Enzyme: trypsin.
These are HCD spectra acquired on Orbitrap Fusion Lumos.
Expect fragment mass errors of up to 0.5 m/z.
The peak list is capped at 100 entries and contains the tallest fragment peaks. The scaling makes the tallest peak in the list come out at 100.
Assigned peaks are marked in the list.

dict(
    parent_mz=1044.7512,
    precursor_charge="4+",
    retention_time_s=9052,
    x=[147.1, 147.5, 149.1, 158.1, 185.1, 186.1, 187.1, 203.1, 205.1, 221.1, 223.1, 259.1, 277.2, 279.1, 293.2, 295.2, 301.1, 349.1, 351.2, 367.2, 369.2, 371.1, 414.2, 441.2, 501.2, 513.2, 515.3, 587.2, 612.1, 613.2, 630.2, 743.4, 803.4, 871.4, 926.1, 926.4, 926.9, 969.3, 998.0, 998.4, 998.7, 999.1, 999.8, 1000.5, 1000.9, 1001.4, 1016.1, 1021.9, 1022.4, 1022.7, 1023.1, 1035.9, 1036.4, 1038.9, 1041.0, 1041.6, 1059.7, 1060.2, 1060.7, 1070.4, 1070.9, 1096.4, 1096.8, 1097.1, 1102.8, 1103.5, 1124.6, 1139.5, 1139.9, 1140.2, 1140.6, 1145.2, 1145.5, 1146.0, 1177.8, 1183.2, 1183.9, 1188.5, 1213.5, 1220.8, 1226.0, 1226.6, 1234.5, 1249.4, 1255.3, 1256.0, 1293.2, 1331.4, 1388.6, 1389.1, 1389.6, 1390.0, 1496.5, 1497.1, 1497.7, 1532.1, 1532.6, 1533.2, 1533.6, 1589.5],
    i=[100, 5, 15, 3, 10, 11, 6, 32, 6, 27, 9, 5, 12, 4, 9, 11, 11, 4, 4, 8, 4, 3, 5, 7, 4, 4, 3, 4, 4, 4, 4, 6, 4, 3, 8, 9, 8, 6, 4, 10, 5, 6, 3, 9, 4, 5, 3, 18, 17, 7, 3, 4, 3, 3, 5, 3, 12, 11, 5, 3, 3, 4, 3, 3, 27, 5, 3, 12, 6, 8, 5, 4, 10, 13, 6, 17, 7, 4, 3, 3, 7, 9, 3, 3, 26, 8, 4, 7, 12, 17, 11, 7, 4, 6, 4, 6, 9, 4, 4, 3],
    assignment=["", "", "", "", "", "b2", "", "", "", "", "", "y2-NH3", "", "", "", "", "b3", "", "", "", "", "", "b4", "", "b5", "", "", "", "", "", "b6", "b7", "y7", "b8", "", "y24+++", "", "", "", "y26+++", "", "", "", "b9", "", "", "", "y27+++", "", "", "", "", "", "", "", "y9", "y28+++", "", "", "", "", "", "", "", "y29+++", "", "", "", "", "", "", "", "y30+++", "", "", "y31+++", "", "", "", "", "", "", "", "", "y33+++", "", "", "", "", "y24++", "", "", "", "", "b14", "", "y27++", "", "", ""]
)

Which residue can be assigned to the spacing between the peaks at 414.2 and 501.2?
Difference 87.0, in line with serine (S) (residue mass 87.0).

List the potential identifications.
  NADLSELQEIASEPDSTHVYNVAEFDLM[+15.9949]HTVVESLTR (almost certain, 99%)